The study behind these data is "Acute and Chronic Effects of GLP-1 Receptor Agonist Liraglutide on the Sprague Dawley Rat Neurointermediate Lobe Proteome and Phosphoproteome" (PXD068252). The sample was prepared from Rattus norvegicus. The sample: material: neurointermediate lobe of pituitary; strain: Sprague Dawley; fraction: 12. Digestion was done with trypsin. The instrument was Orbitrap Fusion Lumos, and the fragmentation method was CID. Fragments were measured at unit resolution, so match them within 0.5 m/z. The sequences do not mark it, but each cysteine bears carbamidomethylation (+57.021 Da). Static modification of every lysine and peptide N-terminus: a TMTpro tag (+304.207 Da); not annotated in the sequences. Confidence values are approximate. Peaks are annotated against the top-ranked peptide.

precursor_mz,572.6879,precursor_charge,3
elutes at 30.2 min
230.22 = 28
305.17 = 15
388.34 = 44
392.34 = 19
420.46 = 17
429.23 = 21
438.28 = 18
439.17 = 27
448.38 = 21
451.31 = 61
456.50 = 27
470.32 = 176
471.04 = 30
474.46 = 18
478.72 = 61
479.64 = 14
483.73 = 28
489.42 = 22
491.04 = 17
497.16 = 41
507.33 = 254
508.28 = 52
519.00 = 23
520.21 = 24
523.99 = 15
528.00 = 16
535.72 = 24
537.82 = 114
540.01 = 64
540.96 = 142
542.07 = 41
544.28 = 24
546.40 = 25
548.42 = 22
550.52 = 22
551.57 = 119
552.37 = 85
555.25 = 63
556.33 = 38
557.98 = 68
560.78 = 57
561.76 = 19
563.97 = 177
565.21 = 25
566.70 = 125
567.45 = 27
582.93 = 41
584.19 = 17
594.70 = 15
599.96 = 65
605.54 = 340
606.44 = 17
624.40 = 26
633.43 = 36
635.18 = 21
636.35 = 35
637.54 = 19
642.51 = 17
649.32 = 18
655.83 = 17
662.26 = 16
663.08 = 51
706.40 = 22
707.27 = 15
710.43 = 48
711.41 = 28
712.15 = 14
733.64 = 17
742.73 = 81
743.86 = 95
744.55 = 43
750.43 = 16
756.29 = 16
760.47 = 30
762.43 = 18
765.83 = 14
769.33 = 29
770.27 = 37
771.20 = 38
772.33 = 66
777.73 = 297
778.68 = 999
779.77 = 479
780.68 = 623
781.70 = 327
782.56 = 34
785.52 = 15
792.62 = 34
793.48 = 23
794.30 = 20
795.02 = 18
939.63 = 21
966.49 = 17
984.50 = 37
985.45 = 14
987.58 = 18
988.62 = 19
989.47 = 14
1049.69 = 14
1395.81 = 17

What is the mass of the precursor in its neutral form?
Mass (neutral) 1715.042 Da, computed as (m/z − 1.00728) × 3.

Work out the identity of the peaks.
451.31 y1 +K
777.73 y4 +PQT
605.54 y5^2 +K
663.08 y6^2 +D
507.33 b2 +SD
939.63 b3 +K
470.32 b3^2
519.00 b4^2 +P
582.93 b5^2 +Q
633.43 b6^2 +T
566.70 precursor-H2O^3
508.28 b2 isotope

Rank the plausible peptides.
SDKPQTK, probability 99%